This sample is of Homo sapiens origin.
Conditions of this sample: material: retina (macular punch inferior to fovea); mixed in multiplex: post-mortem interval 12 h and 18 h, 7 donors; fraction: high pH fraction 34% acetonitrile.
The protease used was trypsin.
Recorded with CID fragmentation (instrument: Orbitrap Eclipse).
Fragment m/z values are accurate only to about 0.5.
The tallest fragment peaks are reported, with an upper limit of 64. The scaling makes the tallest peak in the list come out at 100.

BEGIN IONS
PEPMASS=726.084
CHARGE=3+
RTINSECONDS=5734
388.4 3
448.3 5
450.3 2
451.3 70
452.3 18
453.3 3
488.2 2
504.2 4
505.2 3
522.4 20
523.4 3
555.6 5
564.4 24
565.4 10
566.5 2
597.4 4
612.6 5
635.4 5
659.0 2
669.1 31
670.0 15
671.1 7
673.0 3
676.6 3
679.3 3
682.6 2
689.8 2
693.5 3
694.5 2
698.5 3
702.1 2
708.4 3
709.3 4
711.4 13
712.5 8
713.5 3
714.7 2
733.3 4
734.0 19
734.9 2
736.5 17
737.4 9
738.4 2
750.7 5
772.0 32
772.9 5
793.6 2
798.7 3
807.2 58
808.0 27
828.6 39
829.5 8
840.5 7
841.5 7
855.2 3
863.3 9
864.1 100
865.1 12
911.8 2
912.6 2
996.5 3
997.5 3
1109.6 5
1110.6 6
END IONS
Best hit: [TMTpro]-TC[Carbamidomethyl]GLPYINLEFLK[TMTpro] (firm)
Modified residues: a TMTpro tag on the N-terminus, carbamidomethylation on C2 and a TMTpro tag on K13 | Calculated mass: 2175.2259 Da | Bond coverage: 7 of 12 | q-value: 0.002 | Protein: Probable E3 ubiquitin-protein ligase HECTD4 (HECTD4, Q9Y4D8) | Position in protein: 3865-3877 | Protein's organism: Homo sapiens | Observed mass: 2175.230 Da
Fragment ions:
y(1) +K[TMTpro]: 451.3
y(2) +L: 564.4
y(3) +F: 711.4
y(4) +E: 840.5
b(4): 736.5
b(6) +PY: 996.5
b(7) +I: 1109.6
b(9)++ +NL: 669.1
b(11)++ +EF: 807.2
b(12)++ +L: 863.3
y(3)-H2O: 693.5
y(1) 13C: 452.3
y(2) 13C: 565.4
b(4) 13C: 737.4